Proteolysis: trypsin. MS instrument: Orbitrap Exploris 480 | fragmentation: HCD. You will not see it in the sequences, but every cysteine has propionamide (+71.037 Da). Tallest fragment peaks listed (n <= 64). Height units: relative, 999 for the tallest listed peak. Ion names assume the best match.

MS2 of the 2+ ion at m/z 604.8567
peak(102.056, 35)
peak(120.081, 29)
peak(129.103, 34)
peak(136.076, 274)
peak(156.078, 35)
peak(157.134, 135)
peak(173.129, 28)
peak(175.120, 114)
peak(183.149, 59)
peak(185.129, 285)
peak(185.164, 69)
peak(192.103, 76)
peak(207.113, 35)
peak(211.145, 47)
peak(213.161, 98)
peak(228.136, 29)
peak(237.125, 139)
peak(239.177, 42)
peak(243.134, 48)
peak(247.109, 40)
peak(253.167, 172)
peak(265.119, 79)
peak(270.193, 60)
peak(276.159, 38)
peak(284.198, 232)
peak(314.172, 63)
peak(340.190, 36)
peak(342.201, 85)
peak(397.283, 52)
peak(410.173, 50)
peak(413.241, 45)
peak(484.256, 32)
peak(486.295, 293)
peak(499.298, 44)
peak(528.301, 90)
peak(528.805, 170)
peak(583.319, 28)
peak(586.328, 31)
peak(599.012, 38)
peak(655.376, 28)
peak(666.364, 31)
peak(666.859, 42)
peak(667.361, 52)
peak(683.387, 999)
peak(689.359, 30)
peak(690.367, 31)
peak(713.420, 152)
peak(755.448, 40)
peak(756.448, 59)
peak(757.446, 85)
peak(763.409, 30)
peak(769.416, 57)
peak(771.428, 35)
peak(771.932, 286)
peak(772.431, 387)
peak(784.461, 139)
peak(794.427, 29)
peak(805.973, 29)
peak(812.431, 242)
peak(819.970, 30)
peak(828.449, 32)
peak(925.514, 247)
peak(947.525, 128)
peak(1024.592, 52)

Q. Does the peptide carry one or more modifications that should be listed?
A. No, none.

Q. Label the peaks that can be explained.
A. E immonium 102.056, a2 157.134, y1 175.120, b2 185.129, int(VGA) 228.136, b3 284.198, int(LEP) 340.190, y7++ 342.201, b4 397.283, y5 499.298, y6 586.328, y7-NH3 666.364, y7 683.387, y8-H2O 794.427, y8 812.431, y9 925.514, y10 1024.592

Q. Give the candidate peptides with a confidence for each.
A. ALVLEPSPVGAR
Match confidence: 0.99

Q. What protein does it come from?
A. Homoserine kinase (thrB, A0A6N7IQZ2, Desulfofundulus thermobenzoicus), residues 284 to 295.

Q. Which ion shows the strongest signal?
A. m/z 683.387, ion y7, the last 7 residues (PSPVGAR), charge 1+.

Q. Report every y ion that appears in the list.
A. y1, y5, y6, y7, y8, y9 and y10.

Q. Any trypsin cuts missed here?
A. The peptide contains none.